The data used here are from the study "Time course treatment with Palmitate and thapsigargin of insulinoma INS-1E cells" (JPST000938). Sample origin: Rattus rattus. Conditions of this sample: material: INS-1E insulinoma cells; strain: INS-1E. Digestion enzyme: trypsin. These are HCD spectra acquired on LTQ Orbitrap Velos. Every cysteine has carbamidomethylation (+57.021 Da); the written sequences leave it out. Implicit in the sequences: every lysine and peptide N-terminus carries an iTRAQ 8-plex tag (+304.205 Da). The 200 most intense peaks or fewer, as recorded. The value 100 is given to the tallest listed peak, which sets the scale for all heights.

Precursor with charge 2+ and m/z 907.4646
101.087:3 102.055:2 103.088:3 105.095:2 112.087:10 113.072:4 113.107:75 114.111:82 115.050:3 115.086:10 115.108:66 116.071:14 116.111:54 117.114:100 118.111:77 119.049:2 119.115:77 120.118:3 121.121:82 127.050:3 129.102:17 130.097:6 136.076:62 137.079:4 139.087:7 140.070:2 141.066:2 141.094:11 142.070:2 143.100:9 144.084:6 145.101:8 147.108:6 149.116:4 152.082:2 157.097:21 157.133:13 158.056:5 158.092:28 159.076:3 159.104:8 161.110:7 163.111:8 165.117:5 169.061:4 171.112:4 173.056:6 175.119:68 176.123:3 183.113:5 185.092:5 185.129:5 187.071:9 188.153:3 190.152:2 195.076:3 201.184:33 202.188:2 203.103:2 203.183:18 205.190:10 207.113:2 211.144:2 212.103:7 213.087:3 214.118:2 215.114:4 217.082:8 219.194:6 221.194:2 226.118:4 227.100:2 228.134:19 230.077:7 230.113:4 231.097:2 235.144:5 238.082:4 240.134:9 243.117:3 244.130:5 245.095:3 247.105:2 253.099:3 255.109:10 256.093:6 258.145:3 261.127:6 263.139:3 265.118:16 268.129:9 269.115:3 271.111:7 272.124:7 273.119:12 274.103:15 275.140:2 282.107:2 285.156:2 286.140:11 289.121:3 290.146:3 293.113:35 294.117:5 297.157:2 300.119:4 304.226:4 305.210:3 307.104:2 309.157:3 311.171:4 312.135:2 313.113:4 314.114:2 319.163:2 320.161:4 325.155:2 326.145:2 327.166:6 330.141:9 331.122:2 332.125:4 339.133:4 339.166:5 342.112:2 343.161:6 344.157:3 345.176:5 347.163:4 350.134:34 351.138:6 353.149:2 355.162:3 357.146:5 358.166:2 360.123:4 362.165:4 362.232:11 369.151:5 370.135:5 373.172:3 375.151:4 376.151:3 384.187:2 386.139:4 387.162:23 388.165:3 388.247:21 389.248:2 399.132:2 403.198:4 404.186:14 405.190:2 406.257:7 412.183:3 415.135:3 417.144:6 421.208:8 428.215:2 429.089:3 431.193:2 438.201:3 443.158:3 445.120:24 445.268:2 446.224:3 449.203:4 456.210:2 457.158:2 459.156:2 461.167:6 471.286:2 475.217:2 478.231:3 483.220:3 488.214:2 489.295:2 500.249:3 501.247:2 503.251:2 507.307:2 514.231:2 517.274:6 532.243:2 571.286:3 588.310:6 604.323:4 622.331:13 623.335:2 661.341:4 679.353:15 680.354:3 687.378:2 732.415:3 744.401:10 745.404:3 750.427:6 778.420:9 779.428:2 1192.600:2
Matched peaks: y1 (175.119); y2 (290.146); y3 (347.163); y4 (404.186); y5 (517.274); y6 (588.310); y7 (687.378); y8 (744.401); y12 (1192.600); b1 (406.257); b2 (507.307); b3 (622.331); b4 (679.353); b5 (778.420); y1-NH3 (158.092); y2-NH3 (273.119); y3-NH3 (330.141); y4-NH3 (387.162); y5-NH3 (500.249); y6-NH3 (571.286); y9-H2O 2+ (428.215); b2-H2O (489.295); b3-H2O (604.323); b4-H2O (661.341); a5 (750.427); int. GVA (228.134); int. GGD (230.077); int. TDG-H2O (256.093); int. EGV-H2O (268.129); int. DGV (272.124); int. TDG (274.103); int. EGV (286.140); int. GVY (320.161); int. YEG-H2O (332.125); int. IGGD (343.161); int. YEG (350.134); int. TDGV (373.172); int. GVYE (449.203); immonium E (102.055); immonium R-NH3 (112.087); immonium Y (136.076); cleaved tag (305.210); reporter (113.107); reporter (114.111); reporter (115.108); reporter (116.111); reporter (117.114); reporter (118.111); reporter (119.115); reporter (120.118); reporter (121.121); immonium Y iso1 (137.079); y1 iso1 (176.123); int. YEG iso1 (351.138); y4-NH3 iso1 (388.165); y4 iso1 (405.190); y5-NH3 iso1 (501.247); b3 iso1 (623.335); b4 iso1 (680.354); y8 iso1 (745.404); b5 iso1 (779.428)
Suggested sequence: TTDGVYEGVAIGGDR (firm)
Modified residues: only the fixed ones; Chemical formula: C70[13C]7H124N21[15N]O28; Monoisotopic mass: 1812.9161 Da; Mass error: -0.8 ppm; Matched intensity: 61%; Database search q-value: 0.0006; Source protein: ATP-citrate synthase (Acly, P16638); Order not shown by the fragments: Y6-E7